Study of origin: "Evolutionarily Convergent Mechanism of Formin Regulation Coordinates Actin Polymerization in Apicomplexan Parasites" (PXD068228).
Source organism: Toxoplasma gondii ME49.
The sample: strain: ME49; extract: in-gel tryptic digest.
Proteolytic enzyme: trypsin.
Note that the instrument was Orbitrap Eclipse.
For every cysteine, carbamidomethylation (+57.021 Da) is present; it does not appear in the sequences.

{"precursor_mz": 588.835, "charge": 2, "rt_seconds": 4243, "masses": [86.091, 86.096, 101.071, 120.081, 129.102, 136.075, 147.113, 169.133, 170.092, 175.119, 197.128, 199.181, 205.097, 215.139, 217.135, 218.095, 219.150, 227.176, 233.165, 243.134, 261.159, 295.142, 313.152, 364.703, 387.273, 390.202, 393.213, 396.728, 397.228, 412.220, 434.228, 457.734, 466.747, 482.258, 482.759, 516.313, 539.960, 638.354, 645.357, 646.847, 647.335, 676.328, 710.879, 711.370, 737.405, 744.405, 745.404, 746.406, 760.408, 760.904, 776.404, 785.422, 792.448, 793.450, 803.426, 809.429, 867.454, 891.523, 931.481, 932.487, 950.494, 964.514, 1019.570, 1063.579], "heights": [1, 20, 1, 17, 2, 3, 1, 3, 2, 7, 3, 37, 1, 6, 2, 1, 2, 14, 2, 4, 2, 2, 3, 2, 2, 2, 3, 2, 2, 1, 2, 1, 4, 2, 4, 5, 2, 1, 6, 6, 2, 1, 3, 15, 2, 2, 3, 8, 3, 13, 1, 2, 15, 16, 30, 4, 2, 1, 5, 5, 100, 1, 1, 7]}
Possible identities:
1) IIFGTEEIVR, confident, 99%
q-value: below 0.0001
Precursor neutral mass: 1175.655 Da
Order not fixed by the main ion series: I8-V9
Fragment ions:
- Imm-L/I, 86.096
- Imm-F, 120.081
- y1, 175.119
- a2, 199.181
- FG internal, 205.097
- b2, 227.176
- IF-CO internal, 233.165
- IF internal, 261.159
- y6-H2O++, 364.703
- y3, 387.273
- y7-H2O++, 393.213
- y8-H2O++, 466.747
- y4, 516.313
- y5, 645.357
- y6, 746.406
- y7-H2O, 785.422
- y7, 803.426
- y8-H2O, 932.487
- y8, 950.494
- y9, 1063.579
Probably mixed in: ELFVAPSQVPGAAAHLR, 3+, precursor 588.33. Ions: b2 243.134, b3 390.202, y8 792.448, y9 891.523, y10 1019.570